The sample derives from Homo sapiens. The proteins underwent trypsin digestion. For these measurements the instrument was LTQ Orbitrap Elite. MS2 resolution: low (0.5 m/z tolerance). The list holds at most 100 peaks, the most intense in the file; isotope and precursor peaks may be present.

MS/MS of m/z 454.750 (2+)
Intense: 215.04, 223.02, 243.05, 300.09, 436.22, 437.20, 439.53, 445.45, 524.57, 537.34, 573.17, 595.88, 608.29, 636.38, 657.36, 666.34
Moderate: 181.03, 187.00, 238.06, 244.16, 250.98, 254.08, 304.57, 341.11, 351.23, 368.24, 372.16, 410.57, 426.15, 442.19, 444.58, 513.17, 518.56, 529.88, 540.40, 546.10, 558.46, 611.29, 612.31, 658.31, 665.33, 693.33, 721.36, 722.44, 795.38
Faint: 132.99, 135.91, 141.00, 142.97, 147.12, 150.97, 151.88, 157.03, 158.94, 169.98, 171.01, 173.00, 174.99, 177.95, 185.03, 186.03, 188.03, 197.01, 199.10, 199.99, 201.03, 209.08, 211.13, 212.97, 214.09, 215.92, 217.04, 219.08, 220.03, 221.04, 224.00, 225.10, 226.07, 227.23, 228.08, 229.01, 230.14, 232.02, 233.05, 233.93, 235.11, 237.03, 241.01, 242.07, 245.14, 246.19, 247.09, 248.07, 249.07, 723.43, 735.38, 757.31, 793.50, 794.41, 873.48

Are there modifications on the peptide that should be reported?
Yes, list a heavy SILAC label on R7.

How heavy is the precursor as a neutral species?
From (m/z − 1.00728) × 2 we get 907.485 Da.

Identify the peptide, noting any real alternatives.
* LEEWLGR(+6.02) (prob. 0.99)

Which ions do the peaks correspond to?
  181.03 y1
  215.04 a2
  226.07 b2-NH3
  238.06 y2
  243.05 b2
  351.23 y3
  372.16 b3
  445.45 prec-H2O(2+)
  537.34 y4
  666.34 y5
  795.38 y6